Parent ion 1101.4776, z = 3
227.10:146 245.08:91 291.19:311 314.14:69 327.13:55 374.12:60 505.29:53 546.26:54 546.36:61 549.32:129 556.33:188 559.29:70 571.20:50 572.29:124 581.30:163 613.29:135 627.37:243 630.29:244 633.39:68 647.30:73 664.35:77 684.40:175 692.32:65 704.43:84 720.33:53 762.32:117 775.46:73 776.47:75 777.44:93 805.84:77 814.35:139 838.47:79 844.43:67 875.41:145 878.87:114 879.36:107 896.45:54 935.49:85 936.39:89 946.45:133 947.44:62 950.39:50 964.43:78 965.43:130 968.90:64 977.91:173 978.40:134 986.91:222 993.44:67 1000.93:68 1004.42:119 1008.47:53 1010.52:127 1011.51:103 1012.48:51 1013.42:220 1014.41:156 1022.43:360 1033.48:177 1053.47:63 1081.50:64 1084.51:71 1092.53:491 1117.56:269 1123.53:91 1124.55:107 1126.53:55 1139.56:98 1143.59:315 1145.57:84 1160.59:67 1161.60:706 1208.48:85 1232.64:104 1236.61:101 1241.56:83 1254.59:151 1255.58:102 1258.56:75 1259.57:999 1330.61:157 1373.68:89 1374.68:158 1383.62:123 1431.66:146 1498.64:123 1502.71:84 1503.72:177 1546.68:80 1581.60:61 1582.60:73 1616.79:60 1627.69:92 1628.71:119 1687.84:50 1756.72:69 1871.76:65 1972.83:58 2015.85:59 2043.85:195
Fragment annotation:
- y4, 546.26
- y5, 647.30
- y6, 762.32
- y7, 875.41
- y8, 946.45
- y9, 1033.48
- y11, 1259.57
- y11^2, 630.29
- y12, 1330.61
- y13, 1431.66
- y14, 1546.68
- b3, 291.19
- b6, 556.33
- b7, 627.37
- b8, 684.40
- b10, 838.47
- b12, 1010.52
- b13, 1139.56
- b14, 1254.59
- b15, 1383.62
- b15^2, 692.32
- b16, 1498.64
- b17, 1627.69
- b17^2, 814.35
- b18, 1756.72
- b18^2, 878.87
- b19, 1871.76
- b19^2, 936.39
- b20, 1972.83
- b20^2, 986.91
- b21, 2043.85
- b21^2, 1022.43
- y5-H3PO4, 549.32
- y6-H3PO4, 664.35
- y7-H3PO4, 777.44
- y9-H3PO4, 935.49
- y11-H3PO4, 1161.60
- y11-H2O, 1241.56
- y11-H3PO4^2, 581.30
- y12-H3PO4, 1232.64
- b17-NH3^2, 805.84
- b20-H2O^2, 977.91
- b20-NH3^2, 978.40
- b21-H2O^2, 1013.42
- int(PE), 227.10
- int(DE), 245.08
- int(PES), 314.14
- int(PGGD), 327.13
- int(EDE), 374.12
- int(PGGDED), 571.20
- int(PESALD), 613.29
- b17 M+1, 1628.71
Likeliest peptide: GAR[Label:13C(6)]PPAAGPGGDEDEDEEDTAPESALDTS[Phospho]LDK[Label:2H(4)] - 80%; else GAR[Label:13C(6)]PPAAGPGGDEDEDEEDTAPESALDT[Phospho]SLDK[Label:2H(4)] - 15%
Protein's organism: Homo sapiens

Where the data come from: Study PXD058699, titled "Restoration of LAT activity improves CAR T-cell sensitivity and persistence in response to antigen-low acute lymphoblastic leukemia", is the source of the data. Sampled organism(s): Homo sapiens. Sample conditions: strain: Jurkat (CD22BBz CAR clone) co-incubated with NALM6; material: cells; time: 15 min co-incubation; extract: phosphopeptides (TiO2 and Fe-NTA enrichment); fraction: high pH fraction 6. Cleaved with trypsin. How were the spectra acquired? On Q Exactive HF-X, using HCD.